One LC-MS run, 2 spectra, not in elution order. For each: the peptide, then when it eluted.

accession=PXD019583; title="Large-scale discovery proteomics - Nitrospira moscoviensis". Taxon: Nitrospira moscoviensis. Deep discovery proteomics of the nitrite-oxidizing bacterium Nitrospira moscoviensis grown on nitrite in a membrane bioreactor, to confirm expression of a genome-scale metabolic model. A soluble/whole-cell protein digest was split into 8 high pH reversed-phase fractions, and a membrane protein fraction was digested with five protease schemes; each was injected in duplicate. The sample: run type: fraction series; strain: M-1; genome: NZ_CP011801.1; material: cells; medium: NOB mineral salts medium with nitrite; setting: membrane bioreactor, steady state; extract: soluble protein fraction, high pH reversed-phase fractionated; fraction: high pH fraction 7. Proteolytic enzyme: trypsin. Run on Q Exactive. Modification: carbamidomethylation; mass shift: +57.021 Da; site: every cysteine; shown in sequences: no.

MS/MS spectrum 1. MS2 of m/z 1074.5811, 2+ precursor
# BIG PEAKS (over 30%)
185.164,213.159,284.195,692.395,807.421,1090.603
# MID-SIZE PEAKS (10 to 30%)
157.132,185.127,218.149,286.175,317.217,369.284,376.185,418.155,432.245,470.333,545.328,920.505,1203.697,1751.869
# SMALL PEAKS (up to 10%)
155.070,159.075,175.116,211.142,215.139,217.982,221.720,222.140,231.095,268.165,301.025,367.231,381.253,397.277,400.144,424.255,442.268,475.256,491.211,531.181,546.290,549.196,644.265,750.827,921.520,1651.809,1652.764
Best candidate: VIAITGGSDMIGILN[+0.9840]FLDVAK - 99%
Peak labels: 218.149 = y2 +AK, 317.217 = y3 +V, 432.245 = y4 +D, 545.328 = y5 +L, 692.395 = y6 +F, 807.421 = y7 +N[+0.9840], 920.505 = y8 +L, 1090.603 = y10 +GI, 1203.697 = y11 +I, 1751.869 = y17, 213.159 = b2 +VI, 284.195 = b3 +A, 397.277 = b4 +I, 185.164 = a2, 369.284 = a4, 157.132 = IA-CO internal, 159.075 = TG internal, 185.127 = IA internal, 215.139 = IT internal, 268.165 = AIT-H2O internal, 286.175 = AIT internal, 376.185 = LN[+0.9840]F internal, 475.256 = FLDV internal, 491.211 = N[+0.9840]FLD internal
Eluted at 103.8 min

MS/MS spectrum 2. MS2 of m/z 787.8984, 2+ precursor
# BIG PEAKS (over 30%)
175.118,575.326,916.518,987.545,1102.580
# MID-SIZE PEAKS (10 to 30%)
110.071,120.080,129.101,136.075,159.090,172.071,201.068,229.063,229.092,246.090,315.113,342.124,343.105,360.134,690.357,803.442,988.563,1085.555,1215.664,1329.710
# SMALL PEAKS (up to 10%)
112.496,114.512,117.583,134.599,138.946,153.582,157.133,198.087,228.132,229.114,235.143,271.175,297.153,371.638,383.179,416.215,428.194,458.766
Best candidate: MNGGIN[+0.9840]ALLDTWIR - 99%
Peak labels: 175.118 = y1 +R, 575.326 = y4 +TWI, 690.357 = y5 +D, 803.442 = y6 +L, 916.518 = y7 +L, 458.766 = y7++, 987.545 = y8 +A, 1102.580 = y9 +N[+0.9840], 1215.664 = y10 +I, 1329.710 = y12 +GG, 246.090 = b2 +MN, 360.134 = b4 +GG, 271.175 = y2-NH3, 1085.555 = y9-NH3, 229.063 = b2-NH3, 342.124 = b4-H2O, 343.105 = b4-NH3, 172.071 = NG internal, 228.132 = GGI internal, 229.092 = NGG internal, 159.090 = imm W
Eluted at 96.7 min